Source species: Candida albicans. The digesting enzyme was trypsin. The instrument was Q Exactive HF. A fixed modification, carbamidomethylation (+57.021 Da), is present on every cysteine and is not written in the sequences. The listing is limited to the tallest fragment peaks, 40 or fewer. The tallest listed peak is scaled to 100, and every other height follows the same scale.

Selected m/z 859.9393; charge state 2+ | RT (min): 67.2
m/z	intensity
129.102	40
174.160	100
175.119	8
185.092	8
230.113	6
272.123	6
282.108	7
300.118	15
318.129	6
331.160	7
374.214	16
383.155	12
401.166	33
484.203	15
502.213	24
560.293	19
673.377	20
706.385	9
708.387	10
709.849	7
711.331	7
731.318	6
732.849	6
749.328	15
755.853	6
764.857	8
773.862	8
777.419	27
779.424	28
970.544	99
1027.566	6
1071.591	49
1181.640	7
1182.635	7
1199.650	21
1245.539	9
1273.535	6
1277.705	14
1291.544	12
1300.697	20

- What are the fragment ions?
  175.119 = y1 +R, 374.214 = y3 +AQ, 560.293 = y4 +W, 673.377 = y5 +L, 970.544 = y8 +PTV, 1071.591 = y9 +T, 1199.650 = y10 +Q, 1300.697 = y11 +T, 318.129 = b3 +(ac)-SST, 749.328 = b7, 1181.640 = y10-H2O, 300.118 = b3-H2O, 401.166 = b4-H2O, 502.213 = b5-H2O, 731.318 = b7-H2O, 230.113 = internal TQ, 331.160 = internal TTQ, 1182.635 = y10-H2O M+1

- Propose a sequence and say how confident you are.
  (ac)-SSTTTQTPTVLWAQR, probability 99%

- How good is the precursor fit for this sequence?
  theoretical_mz=859.9390; error=+0.3 ppm.

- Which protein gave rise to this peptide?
  Hsp90 cochaperone (SBA1, A0A1D8PQ94), residues 2 to 16.

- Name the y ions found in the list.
  y1, y3, y4, y5, y8, y9, y10 and y11.

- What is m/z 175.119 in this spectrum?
  m/z 175.119 is labelled y1, which refers to the last residue (R), charge 1+.